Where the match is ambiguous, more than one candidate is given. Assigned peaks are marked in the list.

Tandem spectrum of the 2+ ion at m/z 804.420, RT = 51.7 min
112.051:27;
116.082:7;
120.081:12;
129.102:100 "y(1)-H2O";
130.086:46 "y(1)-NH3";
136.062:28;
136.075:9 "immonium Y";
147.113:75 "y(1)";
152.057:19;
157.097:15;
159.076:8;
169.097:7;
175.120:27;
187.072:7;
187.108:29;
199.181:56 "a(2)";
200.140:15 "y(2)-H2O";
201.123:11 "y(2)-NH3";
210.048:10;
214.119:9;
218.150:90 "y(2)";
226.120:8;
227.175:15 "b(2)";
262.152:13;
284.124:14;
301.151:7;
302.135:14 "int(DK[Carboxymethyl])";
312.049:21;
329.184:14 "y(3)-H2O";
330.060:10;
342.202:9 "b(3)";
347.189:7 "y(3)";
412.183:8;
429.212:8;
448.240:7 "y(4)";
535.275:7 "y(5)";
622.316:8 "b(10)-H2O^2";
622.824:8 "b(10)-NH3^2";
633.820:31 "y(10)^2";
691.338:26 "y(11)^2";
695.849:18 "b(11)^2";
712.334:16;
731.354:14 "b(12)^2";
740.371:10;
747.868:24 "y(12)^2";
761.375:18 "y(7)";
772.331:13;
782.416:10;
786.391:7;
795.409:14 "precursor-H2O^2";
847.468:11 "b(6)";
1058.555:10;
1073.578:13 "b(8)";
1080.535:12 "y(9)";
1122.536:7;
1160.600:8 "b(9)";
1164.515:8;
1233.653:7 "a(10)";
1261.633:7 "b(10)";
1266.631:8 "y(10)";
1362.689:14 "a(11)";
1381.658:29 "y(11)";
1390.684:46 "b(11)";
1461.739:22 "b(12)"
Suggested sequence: LLDK[Carboxymethyl]YRPESTEAK
Estimated confidence: more likely than not, 75%
Precursor neutral mass: 1606.825 Da

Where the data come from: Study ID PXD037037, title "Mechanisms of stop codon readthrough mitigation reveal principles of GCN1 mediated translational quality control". Species in the dataset: Caenorhabditis elegans and Homo sapiens. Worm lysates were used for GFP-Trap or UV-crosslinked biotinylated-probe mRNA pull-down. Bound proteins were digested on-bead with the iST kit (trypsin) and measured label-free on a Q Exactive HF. Enzyme: trypsin. Acquired on Q Exactive HF with HCD.